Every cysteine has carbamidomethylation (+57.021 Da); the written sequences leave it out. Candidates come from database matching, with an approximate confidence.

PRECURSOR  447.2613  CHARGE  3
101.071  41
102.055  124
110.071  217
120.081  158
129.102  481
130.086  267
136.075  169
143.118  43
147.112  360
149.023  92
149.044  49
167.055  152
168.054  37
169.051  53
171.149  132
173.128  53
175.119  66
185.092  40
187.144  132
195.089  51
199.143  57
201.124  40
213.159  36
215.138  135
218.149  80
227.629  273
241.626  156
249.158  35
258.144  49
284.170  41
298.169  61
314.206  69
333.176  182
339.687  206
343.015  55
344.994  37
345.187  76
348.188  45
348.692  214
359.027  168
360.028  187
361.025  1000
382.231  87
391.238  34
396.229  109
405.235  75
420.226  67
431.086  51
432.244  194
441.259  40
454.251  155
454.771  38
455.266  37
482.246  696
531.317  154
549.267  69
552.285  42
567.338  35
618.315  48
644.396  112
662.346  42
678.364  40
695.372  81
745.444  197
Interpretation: none found
Precursor neutral mass: 1338.762 Da

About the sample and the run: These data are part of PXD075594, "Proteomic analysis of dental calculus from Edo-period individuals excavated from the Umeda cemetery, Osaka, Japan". Conditions of this sample: organism: Homo sapiens; material: dental calculus (archaeological). Proteolysis was carried out with trypsin. Setup: Q Exactive Plus, HCD.